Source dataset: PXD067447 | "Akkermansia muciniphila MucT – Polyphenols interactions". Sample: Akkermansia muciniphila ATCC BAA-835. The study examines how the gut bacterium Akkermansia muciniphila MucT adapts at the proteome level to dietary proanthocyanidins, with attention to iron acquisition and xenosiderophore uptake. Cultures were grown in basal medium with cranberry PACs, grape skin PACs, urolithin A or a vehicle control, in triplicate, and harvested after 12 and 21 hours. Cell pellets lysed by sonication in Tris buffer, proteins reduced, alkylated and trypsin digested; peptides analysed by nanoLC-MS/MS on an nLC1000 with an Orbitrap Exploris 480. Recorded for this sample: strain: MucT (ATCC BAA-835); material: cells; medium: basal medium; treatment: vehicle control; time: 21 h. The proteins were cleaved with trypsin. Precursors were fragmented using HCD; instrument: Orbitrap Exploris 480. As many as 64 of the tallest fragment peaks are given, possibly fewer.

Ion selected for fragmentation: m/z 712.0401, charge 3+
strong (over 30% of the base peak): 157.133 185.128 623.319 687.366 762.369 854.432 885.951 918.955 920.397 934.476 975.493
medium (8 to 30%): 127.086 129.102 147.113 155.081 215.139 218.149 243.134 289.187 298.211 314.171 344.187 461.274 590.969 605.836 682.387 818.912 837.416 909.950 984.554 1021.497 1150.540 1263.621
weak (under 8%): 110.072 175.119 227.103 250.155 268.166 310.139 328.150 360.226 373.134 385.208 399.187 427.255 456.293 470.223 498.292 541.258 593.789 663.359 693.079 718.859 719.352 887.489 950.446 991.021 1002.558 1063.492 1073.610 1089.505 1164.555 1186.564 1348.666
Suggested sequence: AILEALSYRDDTVPETAAAK
Certainty: firm
PTMs: none; Formula: C93H152N24O33; Mass error: +1.5 ppm; Matched intensity: 61%; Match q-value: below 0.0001; Protein's organism: Akkermansia muciniphila; Residues the ladder does not order: A1-I2, Y8-D11, P14-E15
Explained peaks:
y1-H2O	129.102
y1	147.113
a2	157.133
b2	185.128
internal LE-CO	215.139
y2	218.149
internal PE	227.103
internal LE	243.134
y3	289.187
b3	298.211
internal PET-H2O	310.139
internal LEA	314.171
internal PET	328.150
y7^2	344.187
y4	360.226
y8-NH3^2	385.208
internal PETA	399.187
b4	427.255
y5	461.274
internal PETAA	470.223
b5	498.292
internal PETAAA	541.258
y7	687.366
y13^2	718.859
y14^2	762.369
y15^2	818.912
b15^2	837.416
y16^2	854.432
y9	887.489
y17-H2O^2	909.950
y17^2	918.955
y18^2	975.493
b12	1348.666